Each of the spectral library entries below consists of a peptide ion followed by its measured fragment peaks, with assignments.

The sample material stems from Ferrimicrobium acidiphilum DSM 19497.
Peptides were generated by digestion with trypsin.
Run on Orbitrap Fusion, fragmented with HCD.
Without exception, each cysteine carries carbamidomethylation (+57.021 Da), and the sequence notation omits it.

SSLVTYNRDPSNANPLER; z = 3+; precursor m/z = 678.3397
163.406=2.4
185.165=4.0
192.863=2.3
270.145=13.1 <b3-H2O>
270.178=3.8
288.155=8.4 <b3>
392.193=3.1
416.427=2.7
422.733=2.8
432.249=2.7
488.272=3.3 <b5>
514.298=4.7 <y4>
570.285=3.3
581.962=7.7
634.821=4.0 <y11^2+>
650.301=3.8
672.644=3.0
673.002=2.8
691.843=8.1 <y12^2+>
741.304=3.2
773.376=21.9 <y13^2+>
813.410=4.6
815.381=6.3 <y14-NH3^2+>
823.898=100.0 <y14^2+>
864.923=5.9 <y15-NH3^2+>
872.438=7.0
873.432=54.2 <y15^2+>
878.461=6.8
929.972=6.5 <y16^2+>
950.431=5.2
997.499=5.3 <y9>
1036.508=3.3 <b9>
1139.595=3.0
Chance of being right: 0.99

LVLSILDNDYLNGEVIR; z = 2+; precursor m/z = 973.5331
173.382=3.6
175.118=5.8 <y1>
185.164=12.0 <a2>
201.123=5.0 <internal LS>
213.159=19.6 <b2>
282.180=1.9
288.202=4.6 <y2>
296.197=9.3 <internal LSI-H2O>
314.208=4.8 <internal LSI>
326.243=10.3 <b3>
385.280=1.9 <a4>
387.271=7.5 <y3>
395.265=29.6 <b4-H2O>
409.280=5.1
413.276=14.8 <b4>
427.292=5.2 <internal LSIL>
429.235=1.7 <internal SILD>
480.356=2.6
481.343=2.0
498.365=3.9 <a5>
508.350=19.5 <b5-H2O>
516.313=1.9 <y4>
526.360=11.3 <b5>
542.317=2.3
573.335=11.8 <y5>
621.435=3.5 <b6-H2O>
639.443=4.1 <b6>
670.352=1.8 <y6-NH3>
687.379=21.0 <y6>
710.862=3.1 <y12^2+>
754.474=3.0 <b7>
767.399=2.8 <y13^2+>
771.392=2.0
800.464=16.8 <y7>
802.415=1.7
811.419=1.9
858.449=2.5 <y15-H2O^2+>
858.947=3.5 <y15-NH3^2+>
867.458=5.5 <y15^2+>
916.425=1.9
963.527=23.3 <y8>
964.042=4.4
983.539=4.0 <b9>
1078.553=17.0 <y9>
1129.596=1.8
1146.600=2.0 <b10>
1175.568=2.2 <y10-NH3>
1192.596=34.5 <y10>
1289.625=1.7
1290.599=8.5 <y11-NH3>
1307.623=78.2 <y11>
1402.694=2.5 <y12-H2O>
1403.684=8.6 <y12-NH3>
1420.707=100.0 <y12>
1430.723=2.2
1431.693=3.0
1432.667=1.7
1515.781=1.7 <y13-H2O>
1516.767=2.2 <y13-NH3>
1533.792=22.4 <y13>
1602.816=1.7 <y14-H2O>
1603.814=3.7
1620.822=31.3 <y14>
1733.907=11.7 <y15>
Chance of being right: 0.99

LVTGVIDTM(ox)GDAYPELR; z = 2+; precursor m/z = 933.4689
169.751=5.5
173.465=5.1
185.164=13.5 <a2>
213.160=16.3 <b2>
214.336=5.6
221.119=6.2
258.145=14.8 <internal VTG>
288.203=9.2 <y2>
314.210=7.1 <b3>
363.849=6.3
371.229=37.5 <b4>
407.123=7.2
425.278=7.4
442.302=28.8 <a5>
470.298=37.7 <b5>
484.313=11.2
486.260=7.6
514.299=88.6 <y4>
583.384=8.0 <b6>
672.630=6.5
677.368=30.5 <y5>
698.405=9.2 <b7>
698.823=16.0 <y12^2+>
734.371=6.7
748.396=22.1 <y6>
818.885=10.1 <y15-NH3^2+>
827.396=22.8 <y15^2+>
863.432=9.1 <y7>
901.474=11.6 <precursor-CH4SO^2+>
920.447=32.4 <y8>
924.465=17.0 <precursor-H2O^2+>
1067.479=19.0 <y9>
1104.536=10.7 <y10-CH4SO>
1118.532=7.4 <b11>
1168.533=35.6 <y10>
1170.546=9.1
1219.573=16.6
1220.555=8.8
1283.561=100.0 <y11>
1332.641=24.4 <y12-CH4SO>
1333.624=9.7
1379.645=8.2
1396.642=91.9 <y12>
1491.680=8.8
1552.730=12.8 <y14>
1653.760=9.7 <y15>
1654.781=17.2
Chance of being right: 0.99

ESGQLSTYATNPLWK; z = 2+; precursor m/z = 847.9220
147.113=3.0 <y1>
159.091=2.0 <Imm-W>
181.061=2.5
186.087=19.5 <internal GQ>
199.071=3.5 <b2-H2O>
210.087=2.4
211.144=2.4 <internal PL>
217.082=3.3 <b2>
254.150=2.2
255.109=2.6 <internal SGQ-H2O>
256.093=2.6 <b3-H2O>
273.120=24.8 <internal SGQ>
282.182=2.4
284.162=2.3
291.130=5.8
299.172=2.0 <internal GQL>
333.193=13.6 <y2>
341.183=2.0
356.157=5.5
366.142=4.3
374.167=2.3 <a4>
384.152=29.3 <b4-H2O>
386.205=4.5 <internal SGQL>
397.225=2.5 <internal PLW>
402.163=14.5 <b4>
452.215=4.4
469.242=3.5
470.226=5.3
480.211=3.2
487.252=5.5 <a5>
497.237=13.9 <b5-H2O>
498.229=4.1
515.247=9.6 <b5>
543.331=43.6 <y4>
566.265=4.0
567.246=2.0
584.269=5.4 <b6-H2O>
602.276=2.2 <b6>
649.295=1.8
657.374=11.5 <y5>
667.308=3.0
685.320=2.5 <b7-H2O>
702.367=2.8 <y12-H2O^2+>
706.863=4.9
758.421=20.3 <y6>
812.398=2.0
813.372=1.9
829.458=35.8 <y7>
830.449=9.8
831.385=2.3
992.522=40.0 <y8>
1034.497=2.6
1075.556=2.1 <y9-H2O>
1093.569=44.4 <y9>
1127.554=5.1
1131.545=12.3
1144.578=8.1
1162.590=7.0 <y10-H2O>
1180.601=100.0 <y10>
1202.579=3.6
1275.668=2.7 <y11-H2O>
1293.684=41.7 <y11>
1412.715=7.0
1478.768=2.8 <y13>
Chance of being right: 0.99

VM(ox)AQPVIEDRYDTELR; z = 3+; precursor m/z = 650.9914
155.118=1.2
166.087=23.1
175.119=1.3 <y1>
183.113=3.0 <b2-CH4SO>
191.086=1.1 <internal M(ox)A-CO>
200.103=1.1 <internal AQ>
219.080=1.0 <internal M(ox)A>
230.085=5.7
247.112=13.4 <b2>
288.204=7.1 <y2>
318.149=6.4 <b3>
335.176=5.7
347.140=3.7 <internal M(ox)AQ>
382.210=1.5 <b4-CH4SO>
446.207=4.9 <b4>
476.748=4.0 <y7^2+>
513.304=1.1
513.808=1.1
518.293=4.8 <y4>
534.260=3.1 <y8^2+>
591.299=1.2
596.638=1.5
596.973=2.1
598.783=1.8 <y9^2+>
617.971=3.3 <y15^3+>
629.660=11.1 <precursor-CH4SO^3+>
642.324=1.5 <b6>
645.649=1.7
655.325=3.3 <y10^2+>
704.857=2.0 <y11^2+>
744.876=2.3 <y12-NH3^2+>
753.385=76.2 <y12^2+>
760.394=2.3
760.893=2.5
795.914=1.6
796.400=1.7
808.411=2.0 <y13-H2O^2+>
808.905=7.2 <y13-NH3^2+>
817.416=12.3 <y13^2+>
817.917=16.2 <y13^2+ M+1>
835.410=2.0
835.913=3.1
839.425=4.3
844.420=2.3 <y14-NH3^2+>
852.933=81.2 <y14^2+>
853.435=100.0 <y14^2+ M+1>
858.431=1.0
888.959=1.2
894.450=2.9 <y15-CH4SO^2+>
926.450=8.2 <y15^2+>
952.482=1.4 <y7>
988.475=2.1
1187.563=2.6
1188.581=1.3
1218.559=2.2
1417.657=1.9
1489.750=1.1
Chance of being right: 0.99